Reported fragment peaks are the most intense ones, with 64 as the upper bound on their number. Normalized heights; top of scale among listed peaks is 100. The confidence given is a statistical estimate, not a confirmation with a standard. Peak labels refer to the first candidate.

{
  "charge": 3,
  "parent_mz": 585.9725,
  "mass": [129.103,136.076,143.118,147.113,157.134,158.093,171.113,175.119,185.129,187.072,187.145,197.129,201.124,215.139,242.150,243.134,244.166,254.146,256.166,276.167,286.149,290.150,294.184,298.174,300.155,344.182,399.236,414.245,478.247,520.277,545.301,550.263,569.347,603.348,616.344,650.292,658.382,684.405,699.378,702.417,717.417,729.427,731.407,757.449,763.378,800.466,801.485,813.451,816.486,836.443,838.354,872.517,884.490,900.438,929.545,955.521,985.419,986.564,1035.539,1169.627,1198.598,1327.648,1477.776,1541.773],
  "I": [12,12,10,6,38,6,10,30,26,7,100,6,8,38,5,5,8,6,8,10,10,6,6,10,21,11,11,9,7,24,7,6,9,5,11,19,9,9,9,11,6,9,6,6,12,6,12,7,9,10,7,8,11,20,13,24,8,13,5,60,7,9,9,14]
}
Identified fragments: 175.119 y1 +R, 478.247 y4 +GM(ox)V, 650.292 y6 +GD, 763.378 y7 +L, 900.438 y8 +H, 550.263 y10++ +AQ, 1198.598 y11 +V, 1327.648 y12 +E, 1541.773 y14 +TL, 215.139 b2 +TL, 158.093 y1-NH3, 414.245 y4-CH4SO, 699.378 y7-CH4SO, 836.443 y8-CH4SO, 1035.539 y10-CH4SO, 1477.776 y14-CH4SO, 197.129 b2-H2O, 298.174 b3-H2O, 545.301 b10-NH3++, 187.145 a2, 300.155 internal EVA, 344.182 internal TLE
Peptide call: TLTLEVAQHLGDGM(ox)VR
Estimated confidence: 99%
Mods: oxidation on M14
Formula: C74H126N22O25S
Error: -1.6 ppm
Share of listed intensity explained: 43%
Bonds covered: 9 of 15
Organism: Streptomyces rimosus

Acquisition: Sampled organism(s): Streptomyces rimosus subsp. rimosus. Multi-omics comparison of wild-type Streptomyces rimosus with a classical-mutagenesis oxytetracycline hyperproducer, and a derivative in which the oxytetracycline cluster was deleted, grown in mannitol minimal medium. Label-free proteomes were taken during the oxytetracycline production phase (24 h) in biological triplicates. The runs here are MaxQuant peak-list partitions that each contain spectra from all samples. Sample conditions: material: cells. The digest was prepared with trypsin. The peptides were measured on Q Exactive HF. Fragments with a clear isotope pattern were recalculated as singly charged ions.